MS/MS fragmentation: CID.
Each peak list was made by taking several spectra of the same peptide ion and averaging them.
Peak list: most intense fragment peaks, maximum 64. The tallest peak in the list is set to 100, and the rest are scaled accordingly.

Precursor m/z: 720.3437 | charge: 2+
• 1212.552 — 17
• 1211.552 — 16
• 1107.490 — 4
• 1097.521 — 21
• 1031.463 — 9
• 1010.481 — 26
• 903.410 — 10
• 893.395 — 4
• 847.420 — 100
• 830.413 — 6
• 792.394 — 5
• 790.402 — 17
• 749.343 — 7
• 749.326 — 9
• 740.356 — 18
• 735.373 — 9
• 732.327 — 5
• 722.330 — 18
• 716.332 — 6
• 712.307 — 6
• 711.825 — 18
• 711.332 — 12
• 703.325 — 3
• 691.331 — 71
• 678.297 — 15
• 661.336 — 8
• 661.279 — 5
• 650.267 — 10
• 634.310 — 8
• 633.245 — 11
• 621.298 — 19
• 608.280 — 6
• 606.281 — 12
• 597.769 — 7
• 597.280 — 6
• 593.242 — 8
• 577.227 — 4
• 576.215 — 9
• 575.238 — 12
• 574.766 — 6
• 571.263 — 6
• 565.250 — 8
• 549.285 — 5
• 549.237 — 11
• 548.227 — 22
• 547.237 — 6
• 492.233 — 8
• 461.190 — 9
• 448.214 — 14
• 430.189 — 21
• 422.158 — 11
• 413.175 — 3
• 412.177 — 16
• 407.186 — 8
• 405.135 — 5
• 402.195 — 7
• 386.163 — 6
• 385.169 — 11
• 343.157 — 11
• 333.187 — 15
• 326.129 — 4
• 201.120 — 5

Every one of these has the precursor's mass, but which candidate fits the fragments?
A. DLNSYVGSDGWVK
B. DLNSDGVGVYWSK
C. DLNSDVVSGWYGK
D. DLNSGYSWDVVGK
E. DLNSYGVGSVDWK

E

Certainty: secure
Annotation: a(2)+ = 201.120, b(3)-NH3+ = 326.129, y(2)+ = 333.187, b(3)+ = 343.157, a(4)+ = 402.195, int(SYGV) = 407.186, b(4)-H2O+ = 412.177, b(4)-H2O+ isotope = 413.175, int(NSYG) = 422.158, b(4)+ = 430.189, y(3)+ = 448.214, a(5)+ = 565.250, b(5)-H2O+ = 575.238, b(5)-NH3+ = 576.215, b(5)-NH3+ isotope = 577.227, b(5)+ = 593.242, y(11)-H2O++ = 597.280, y(11)-NH3++ = 597.769, y(11)++ = 606.281, b(6)-NH3+ = 633.245, y(5)+ = 634.310, b(6)+ = 650.267, y(6)+ = 691.331, parent-H2O++ = 711.332, parent-NH3++ = 711.825, b(7)+ = 749.343, y(7)+ = 790.402, y(8)+ = 847.420, b(9)+ = 893.395, y(9)+ = 1010.481, y(10)+ = 1097.521, b(11)+ = 1107.490, y(11)+ = 1211.552, y(11)+ isotope = 1212.552